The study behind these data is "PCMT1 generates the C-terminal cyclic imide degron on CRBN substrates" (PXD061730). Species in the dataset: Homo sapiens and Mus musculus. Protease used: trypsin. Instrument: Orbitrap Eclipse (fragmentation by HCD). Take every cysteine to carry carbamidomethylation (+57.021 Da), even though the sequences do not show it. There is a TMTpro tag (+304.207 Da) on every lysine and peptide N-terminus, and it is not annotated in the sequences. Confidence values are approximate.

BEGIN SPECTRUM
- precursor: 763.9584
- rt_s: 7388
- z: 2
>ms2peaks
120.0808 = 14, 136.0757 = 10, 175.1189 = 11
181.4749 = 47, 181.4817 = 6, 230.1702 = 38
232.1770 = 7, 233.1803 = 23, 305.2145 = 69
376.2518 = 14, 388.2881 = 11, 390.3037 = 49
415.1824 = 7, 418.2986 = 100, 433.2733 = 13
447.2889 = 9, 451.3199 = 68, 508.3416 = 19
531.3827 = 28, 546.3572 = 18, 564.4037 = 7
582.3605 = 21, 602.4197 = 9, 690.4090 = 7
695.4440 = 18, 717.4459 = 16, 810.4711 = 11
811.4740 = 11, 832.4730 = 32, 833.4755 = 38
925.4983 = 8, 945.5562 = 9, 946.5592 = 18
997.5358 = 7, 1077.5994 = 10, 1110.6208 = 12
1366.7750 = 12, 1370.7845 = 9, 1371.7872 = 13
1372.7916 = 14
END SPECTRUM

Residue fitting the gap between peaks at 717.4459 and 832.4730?
Gap of 115.0271 observed, consistent with residue mass 115.0269 for aspartate (D).

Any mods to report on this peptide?
None to report.

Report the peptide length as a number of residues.
Peptide length = 8 residues.

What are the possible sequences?
IIADDLMK - 99%

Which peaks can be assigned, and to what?
cleaved tag 305.2145
a1 390.3037
internal-IADD 415.1824
b1 418.2986
y1 451.3199
b2 531.3827
y2 582.3605
b3 602.4197
y3 695.4440
b4 717.4459
y4 810.4711
y4 13C 811.4740
b5 832.4730
y5 925.4983
b6 945.5562